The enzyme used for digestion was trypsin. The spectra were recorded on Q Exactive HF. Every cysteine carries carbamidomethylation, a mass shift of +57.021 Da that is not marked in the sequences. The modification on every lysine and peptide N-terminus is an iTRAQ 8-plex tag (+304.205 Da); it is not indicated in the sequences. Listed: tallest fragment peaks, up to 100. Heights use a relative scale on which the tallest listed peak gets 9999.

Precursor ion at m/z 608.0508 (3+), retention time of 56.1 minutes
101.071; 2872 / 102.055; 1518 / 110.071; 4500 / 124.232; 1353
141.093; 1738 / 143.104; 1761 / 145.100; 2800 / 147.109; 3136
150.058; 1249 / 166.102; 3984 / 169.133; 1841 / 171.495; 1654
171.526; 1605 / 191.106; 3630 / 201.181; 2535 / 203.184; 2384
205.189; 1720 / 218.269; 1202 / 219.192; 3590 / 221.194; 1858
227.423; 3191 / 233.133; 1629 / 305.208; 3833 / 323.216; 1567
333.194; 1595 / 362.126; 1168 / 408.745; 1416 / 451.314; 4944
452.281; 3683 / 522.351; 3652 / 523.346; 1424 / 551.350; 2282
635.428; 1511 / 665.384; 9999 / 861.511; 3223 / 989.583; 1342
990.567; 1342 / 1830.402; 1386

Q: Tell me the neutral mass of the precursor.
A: With 1.00728 as the proton mass, (m/z − 1.00728) × 3 = 1821.131 Da.

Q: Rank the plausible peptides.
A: FVNPVQVVLAK (99%)

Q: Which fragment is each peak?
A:
101.07 immonium Q
305.21 whole tag
451.31 y1
452.28 b1
522.35 y2
523.35 a2
551.35 b2
635.43 y3
665.38 b3
861.51 b5
989.58 b6

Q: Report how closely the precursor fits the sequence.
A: We calculate m/z 608.0519, so the error is -1.8 ppm.

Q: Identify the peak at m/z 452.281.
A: Identity of m/z 452.281: b1 - the first residue (F), charge 1+.